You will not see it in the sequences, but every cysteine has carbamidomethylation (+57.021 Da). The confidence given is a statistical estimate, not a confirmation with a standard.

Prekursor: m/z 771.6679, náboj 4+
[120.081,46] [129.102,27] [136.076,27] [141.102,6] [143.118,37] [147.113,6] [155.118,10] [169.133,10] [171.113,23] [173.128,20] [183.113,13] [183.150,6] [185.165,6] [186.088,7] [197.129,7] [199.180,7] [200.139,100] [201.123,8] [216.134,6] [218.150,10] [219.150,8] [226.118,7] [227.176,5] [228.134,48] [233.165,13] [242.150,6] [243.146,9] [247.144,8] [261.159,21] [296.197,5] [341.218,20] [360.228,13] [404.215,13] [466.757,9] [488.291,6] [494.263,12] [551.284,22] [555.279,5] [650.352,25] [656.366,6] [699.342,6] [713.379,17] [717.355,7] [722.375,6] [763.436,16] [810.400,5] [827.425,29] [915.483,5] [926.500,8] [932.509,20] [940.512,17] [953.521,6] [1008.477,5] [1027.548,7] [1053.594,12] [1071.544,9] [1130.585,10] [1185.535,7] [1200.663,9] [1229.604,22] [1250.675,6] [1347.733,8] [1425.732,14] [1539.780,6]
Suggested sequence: NILFVINKPDVYKNPVSDTYIVFGEAK 99%
Mods: none
Formula: C145H223N33O41
Calculated mass: 3082.6379 Da
Bond coverage: 15 of 26
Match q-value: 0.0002
Protein match: NAC-A/B domain-containing protein (GEV33_013183, A0A8J6H7E5)
Position in protein: 98-124
Taxon: Tenebrio molitor
Observed mass: 3082.642 Da
Annotation: 120.081 imm F, 129.102 y1-H2O, 136.076 imm Y, 147.113 y1, 169.133 internal PV-CO, 197.129 internal PV, 199.180 internal IL-CO, 200.139 a2, 201.123 y2-NH3, 218.150 y2, 219.150 internal FV-CO, 227.176 internal IL, 228.134 b2, 233.165 internal LF-CO, 243.146 internal NK, 247.144 internal FV, 261.159 internal LF, 341.218 b3, 360.228 internal LFV, 404.215 y4, 488.291 b4, 551.284 y5, 650.352 y6, 717.355 internal PDVYKN, 763.436 y7, 926.500 y8, 1027.548 y9, 1071.544 y19(2+), 1229.604 y11, 1425.732 y13, 1539.780 y14

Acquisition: Organism(s): Tenebrio molitor. Conditions of this sample: material: ovary; time: 1 days post-eclosion. Proteolysis: trypsin. Instrument and fragmentation method: Q Exactive HF, HCD.